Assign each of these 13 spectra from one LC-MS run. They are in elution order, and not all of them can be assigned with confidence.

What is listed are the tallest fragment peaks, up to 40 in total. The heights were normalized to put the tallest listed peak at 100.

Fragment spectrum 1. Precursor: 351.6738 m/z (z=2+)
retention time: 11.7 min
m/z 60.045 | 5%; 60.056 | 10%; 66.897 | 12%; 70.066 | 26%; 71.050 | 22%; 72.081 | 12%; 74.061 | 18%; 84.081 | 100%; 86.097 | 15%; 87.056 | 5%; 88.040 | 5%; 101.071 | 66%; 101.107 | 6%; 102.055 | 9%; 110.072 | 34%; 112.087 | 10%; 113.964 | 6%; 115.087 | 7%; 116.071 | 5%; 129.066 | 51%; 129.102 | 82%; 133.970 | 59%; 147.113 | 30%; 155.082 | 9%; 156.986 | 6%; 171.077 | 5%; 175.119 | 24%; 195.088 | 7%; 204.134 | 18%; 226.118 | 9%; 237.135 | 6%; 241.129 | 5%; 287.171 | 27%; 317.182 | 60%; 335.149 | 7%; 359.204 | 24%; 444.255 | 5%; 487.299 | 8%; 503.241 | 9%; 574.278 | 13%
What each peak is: no assignments
Peptide matches: no reliable match
Measured neutral mass: 701.333 Da

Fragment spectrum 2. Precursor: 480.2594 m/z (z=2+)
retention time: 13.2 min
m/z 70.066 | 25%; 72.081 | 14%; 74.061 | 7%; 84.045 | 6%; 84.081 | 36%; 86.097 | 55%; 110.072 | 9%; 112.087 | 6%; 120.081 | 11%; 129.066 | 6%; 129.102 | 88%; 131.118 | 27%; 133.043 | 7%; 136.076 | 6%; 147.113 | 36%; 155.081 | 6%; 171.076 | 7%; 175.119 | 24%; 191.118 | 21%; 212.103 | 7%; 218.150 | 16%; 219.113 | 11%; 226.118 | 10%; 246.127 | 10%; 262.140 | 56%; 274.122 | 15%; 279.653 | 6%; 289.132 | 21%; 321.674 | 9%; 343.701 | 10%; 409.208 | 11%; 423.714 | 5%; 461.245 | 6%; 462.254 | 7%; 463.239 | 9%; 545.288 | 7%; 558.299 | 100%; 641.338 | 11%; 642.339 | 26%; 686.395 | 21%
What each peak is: 175.12 y1, 461.25 y5, 558.30 y6, 279.65 y6(2+), 686.40 y7, 343.70 y7(2+), 423.71 y8(2+), 274.12 b2, 246.13 a2, 70.07 Imm-P, 74.06 Imm-T, 84.08 Imm-K-NH3, 86.10 Imm-L/I, 112.09 Imm-R-NH3, 133.04 Imm-C(cam)
Peptide matches:
1. IC[Carbamidomethyl]KPGTAGR (more likely than not)
Measured neutral mass: 958.504 Da

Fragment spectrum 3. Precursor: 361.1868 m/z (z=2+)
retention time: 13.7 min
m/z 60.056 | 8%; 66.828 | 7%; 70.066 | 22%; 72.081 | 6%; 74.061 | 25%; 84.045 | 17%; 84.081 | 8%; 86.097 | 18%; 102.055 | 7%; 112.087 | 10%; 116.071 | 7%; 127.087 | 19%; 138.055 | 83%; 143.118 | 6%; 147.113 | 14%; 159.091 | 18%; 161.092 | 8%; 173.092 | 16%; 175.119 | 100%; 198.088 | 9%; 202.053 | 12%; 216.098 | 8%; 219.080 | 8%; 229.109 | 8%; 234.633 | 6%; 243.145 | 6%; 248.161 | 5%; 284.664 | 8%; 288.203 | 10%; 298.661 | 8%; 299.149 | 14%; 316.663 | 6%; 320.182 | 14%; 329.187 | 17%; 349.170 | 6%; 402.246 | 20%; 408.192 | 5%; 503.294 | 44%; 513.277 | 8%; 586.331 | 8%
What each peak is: no assignments
Peptide matches: no peptide assigned
Measured neutral mass: 720.359 Da

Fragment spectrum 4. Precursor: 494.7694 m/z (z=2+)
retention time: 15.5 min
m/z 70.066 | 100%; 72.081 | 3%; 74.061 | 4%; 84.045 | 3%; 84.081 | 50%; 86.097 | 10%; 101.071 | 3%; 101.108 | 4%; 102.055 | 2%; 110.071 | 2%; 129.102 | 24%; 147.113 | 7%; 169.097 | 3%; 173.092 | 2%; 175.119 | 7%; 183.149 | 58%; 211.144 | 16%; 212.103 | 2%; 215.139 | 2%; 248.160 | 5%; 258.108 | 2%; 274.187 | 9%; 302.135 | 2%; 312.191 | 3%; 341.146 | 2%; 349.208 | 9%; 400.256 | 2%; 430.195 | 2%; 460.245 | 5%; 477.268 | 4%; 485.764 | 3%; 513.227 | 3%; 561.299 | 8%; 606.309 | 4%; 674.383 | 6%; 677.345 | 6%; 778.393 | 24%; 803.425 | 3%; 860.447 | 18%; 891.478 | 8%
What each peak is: no assignments
Peptide matches: no confident match
Measured neutral mass: 987.524 Da

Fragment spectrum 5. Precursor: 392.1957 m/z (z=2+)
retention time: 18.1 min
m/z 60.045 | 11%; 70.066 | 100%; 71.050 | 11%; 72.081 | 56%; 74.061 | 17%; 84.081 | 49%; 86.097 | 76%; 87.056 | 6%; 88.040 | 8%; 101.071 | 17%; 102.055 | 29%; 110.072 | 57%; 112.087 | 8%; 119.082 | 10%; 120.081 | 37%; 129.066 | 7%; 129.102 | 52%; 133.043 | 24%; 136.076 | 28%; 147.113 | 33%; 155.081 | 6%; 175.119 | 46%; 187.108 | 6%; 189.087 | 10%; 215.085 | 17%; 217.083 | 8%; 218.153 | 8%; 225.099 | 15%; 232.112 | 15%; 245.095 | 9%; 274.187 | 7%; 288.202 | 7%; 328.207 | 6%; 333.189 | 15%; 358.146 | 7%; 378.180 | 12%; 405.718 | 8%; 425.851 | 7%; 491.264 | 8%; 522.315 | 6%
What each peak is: no assignments
Peptide matches: no reliable match
Measured neutral mass: 782.377 Da

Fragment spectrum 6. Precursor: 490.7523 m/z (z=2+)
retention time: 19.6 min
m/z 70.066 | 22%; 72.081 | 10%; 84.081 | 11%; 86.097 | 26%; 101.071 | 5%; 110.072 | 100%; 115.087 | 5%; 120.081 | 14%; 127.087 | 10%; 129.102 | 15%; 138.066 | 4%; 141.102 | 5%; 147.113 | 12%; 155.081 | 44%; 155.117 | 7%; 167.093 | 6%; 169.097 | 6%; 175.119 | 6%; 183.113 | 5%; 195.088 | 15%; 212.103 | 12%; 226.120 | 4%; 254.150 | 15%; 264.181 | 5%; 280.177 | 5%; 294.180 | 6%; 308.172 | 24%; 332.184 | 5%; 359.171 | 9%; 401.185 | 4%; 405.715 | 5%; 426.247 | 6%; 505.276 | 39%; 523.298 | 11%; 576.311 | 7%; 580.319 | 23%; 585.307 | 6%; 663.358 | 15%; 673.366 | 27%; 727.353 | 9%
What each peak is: no assignments
Peptide matches: unidentified
Measured neutral mass: 979.490 Da

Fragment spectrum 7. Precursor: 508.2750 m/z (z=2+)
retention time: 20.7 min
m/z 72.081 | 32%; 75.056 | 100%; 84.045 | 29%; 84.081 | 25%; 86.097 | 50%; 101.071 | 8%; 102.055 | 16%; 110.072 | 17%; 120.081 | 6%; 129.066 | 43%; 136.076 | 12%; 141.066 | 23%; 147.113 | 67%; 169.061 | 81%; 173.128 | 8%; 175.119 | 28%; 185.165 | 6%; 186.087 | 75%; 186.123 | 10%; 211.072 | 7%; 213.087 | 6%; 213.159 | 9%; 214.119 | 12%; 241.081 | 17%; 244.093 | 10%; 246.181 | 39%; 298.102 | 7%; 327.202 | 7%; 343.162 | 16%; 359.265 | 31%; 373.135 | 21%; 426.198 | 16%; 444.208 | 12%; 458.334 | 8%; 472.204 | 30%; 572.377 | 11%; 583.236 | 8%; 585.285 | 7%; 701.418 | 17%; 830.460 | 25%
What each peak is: no assignments
Peptide matches: unknown
Measured neutral mass: 1014.535 Da

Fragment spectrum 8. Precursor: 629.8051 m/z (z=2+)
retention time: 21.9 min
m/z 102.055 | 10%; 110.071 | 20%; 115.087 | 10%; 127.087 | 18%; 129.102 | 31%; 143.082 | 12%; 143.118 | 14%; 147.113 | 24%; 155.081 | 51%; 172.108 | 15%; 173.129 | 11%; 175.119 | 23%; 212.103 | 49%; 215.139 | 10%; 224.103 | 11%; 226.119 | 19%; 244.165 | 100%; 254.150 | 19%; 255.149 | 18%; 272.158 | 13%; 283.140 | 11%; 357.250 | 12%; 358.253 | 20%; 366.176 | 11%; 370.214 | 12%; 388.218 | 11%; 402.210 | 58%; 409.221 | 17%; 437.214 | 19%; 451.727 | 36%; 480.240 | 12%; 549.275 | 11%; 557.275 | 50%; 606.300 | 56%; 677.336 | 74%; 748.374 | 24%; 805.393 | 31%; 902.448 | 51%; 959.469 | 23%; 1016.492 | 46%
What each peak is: no assignments
Peptide matches: none found
Measured neutral mass: 1257.596 Da

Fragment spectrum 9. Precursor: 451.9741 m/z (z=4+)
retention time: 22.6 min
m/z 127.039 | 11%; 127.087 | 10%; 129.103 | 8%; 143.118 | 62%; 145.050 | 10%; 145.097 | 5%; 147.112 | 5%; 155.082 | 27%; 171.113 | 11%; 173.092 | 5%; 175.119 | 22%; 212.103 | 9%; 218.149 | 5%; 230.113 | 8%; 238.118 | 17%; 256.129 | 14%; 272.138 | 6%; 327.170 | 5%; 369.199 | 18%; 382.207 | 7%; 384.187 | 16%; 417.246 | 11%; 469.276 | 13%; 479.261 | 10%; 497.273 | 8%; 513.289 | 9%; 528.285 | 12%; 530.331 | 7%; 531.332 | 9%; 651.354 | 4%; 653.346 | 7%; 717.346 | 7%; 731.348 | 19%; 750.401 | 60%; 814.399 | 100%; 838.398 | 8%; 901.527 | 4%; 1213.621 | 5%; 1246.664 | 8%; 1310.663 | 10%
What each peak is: no assignments
Peptide matches: none found
Measured neutral mass: 1803.867 Da

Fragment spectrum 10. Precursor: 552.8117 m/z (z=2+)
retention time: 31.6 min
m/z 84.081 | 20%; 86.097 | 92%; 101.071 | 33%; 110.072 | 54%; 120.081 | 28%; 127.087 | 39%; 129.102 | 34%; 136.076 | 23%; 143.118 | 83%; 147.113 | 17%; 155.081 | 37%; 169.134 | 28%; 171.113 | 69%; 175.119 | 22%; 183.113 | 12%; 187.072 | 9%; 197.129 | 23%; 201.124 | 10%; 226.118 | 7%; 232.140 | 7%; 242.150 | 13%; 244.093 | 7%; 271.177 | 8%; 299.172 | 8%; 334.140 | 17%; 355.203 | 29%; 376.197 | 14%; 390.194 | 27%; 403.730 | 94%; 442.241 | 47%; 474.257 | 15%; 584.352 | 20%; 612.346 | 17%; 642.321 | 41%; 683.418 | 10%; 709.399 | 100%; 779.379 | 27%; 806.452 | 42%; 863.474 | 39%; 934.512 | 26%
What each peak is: no assignments
Peptide matches: unassigned
Measured neutral mass: 1103.609 Da

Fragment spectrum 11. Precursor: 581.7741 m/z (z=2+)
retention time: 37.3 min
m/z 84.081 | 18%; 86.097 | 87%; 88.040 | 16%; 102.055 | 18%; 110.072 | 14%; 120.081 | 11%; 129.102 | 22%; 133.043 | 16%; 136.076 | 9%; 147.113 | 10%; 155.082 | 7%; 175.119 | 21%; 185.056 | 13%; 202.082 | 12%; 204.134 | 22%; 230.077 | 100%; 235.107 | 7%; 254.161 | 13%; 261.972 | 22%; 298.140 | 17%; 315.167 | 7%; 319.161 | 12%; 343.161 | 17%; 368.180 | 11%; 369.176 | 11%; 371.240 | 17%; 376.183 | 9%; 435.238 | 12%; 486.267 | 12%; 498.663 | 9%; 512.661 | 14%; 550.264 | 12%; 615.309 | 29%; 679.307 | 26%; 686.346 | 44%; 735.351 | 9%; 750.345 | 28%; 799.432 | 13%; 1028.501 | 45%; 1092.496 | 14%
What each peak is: no assignments
Peptide matches: unknown
Measured neutral mass: 1161.534 Da

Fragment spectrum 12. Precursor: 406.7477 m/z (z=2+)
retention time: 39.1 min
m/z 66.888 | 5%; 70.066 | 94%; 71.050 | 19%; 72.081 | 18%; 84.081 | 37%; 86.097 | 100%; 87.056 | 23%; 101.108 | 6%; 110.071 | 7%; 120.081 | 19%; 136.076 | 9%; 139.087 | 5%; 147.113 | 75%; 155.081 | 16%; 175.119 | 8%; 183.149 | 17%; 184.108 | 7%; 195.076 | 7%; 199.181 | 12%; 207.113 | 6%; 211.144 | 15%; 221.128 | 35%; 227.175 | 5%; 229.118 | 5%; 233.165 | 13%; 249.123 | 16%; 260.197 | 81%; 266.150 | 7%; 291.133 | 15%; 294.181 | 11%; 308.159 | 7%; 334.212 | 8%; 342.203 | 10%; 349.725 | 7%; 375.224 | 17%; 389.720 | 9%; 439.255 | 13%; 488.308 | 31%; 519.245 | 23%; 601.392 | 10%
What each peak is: 147.11 y1, 260.20 y2, 375.22 y3, 488.31 y4, 601.39 y5, 349.73 y6(2+), 195.08 b2-NH3, 308.16 b3-NH3, 87.06 a1, 184.11 a2, 183.15 int PL-CO, 199.18 int LL-CO, 211.14 int PL, 227.18 int LL, 229.12 int LD, 342.20 int LLD, 439.26 int PLLD, 70.07 Imm-P, 84.08 Imm-K-NH3, 86.10 Imm-L/I, 101.11 Imm-K
Peptide matches:
1. NPLLDLK (highly likely)
Chemical formula: C37H65N9O11
Error: +0.6 ppm
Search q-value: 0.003
Measured neutral mass: 811.481 Da
Residues the ladder does not order: none

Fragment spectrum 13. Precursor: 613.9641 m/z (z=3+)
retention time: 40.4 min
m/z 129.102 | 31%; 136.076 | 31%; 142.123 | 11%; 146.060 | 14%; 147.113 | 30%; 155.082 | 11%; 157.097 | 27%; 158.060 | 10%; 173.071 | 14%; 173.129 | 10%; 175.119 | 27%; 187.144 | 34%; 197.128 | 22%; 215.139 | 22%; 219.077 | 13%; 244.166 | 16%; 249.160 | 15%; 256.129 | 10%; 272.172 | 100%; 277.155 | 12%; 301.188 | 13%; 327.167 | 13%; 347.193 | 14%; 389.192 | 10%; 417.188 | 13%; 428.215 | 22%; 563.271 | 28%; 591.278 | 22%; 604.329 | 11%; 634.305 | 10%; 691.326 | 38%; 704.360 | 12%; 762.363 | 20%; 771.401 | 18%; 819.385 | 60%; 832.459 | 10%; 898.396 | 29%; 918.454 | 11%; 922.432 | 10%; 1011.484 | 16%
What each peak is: no assignments
Peptide matches: unknown
Measured neutral mass: 1838.870 Da

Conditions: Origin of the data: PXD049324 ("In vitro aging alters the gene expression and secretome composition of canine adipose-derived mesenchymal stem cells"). Sample origin: Canis lupus familiaris. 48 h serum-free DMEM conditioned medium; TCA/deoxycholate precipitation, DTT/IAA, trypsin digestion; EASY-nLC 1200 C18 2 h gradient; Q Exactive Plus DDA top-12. Sample details: strain: adipose-derived mesenchymal stem cells; material: secretome (conditioned culture medium); health: healthy donor; medium: serum-free DMEM low glucose, 48 h; extract: TCA/deoxycholate protein precipitation, trypsin digest. The proteins were cleaved with trypsin. Instrument of acquisition: Q Exactive Plus.